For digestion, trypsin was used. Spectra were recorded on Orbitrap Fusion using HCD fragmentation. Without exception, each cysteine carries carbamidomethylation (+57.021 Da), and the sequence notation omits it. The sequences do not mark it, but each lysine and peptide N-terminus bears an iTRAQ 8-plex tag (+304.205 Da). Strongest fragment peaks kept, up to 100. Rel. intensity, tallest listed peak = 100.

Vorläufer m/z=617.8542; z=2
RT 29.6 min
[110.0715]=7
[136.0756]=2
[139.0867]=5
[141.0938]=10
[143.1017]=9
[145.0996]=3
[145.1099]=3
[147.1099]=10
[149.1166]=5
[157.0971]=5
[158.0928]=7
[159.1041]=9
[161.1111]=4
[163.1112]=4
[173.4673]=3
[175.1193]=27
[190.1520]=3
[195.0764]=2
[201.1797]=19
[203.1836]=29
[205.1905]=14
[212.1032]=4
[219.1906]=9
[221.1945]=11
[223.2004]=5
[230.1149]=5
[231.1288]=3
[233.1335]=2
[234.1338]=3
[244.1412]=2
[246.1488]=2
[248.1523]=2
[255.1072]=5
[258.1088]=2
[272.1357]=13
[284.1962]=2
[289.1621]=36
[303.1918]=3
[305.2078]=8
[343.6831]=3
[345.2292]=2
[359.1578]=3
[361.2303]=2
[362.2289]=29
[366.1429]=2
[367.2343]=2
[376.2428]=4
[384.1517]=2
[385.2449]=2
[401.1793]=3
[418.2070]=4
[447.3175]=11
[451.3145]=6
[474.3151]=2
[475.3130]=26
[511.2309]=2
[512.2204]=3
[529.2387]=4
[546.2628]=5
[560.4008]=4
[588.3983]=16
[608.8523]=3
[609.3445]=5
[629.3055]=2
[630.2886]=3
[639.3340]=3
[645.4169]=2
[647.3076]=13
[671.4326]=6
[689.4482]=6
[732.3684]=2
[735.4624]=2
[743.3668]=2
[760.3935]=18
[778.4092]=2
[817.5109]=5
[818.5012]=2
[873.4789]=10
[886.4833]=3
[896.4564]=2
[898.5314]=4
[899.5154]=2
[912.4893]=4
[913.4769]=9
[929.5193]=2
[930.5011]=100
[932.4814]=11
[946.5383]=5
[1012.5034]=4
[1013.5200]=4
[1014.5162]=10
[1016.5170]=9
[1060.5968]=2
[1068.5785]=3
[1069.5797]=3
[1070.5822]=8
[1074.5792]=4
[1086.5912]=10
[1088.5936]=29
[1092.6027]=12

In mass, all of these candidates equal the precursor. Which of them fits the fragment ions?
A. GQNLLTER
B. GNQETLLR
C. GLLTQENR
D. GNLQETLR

C, i.e. GLLTQENR. Looking at matched b and y ions, we get 4 for A, 4 for B, 14 for C and 4 for D.

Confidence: 99%
Fragment assignments:
  175.1193 y1
  289.1621 y2
  418.2070 y3
  546.2628 y4
  647.3076 y5
  760.3935 y6
  873.4789 y7
  362.2289 b1
  475.3130 b2
  588.3983 b3
  689.4482 b4
  817.5109 b5
  946.5383 b6
  1060.5968 b7
  158.0928 y1-17
  272.1357 y2-17
  401.1793 y3-17
  529.2387 y4-17
  629.3055 y5-18
  630.2886 y5-17
  743.3668 y6-17
  671.4326 b4-18
  929.5193 b6-17
  447.3175 a2
  560.4008 a3
  608.8523 parent-18^2
  609.3445 parent-17^2
  359.1578 internal TQE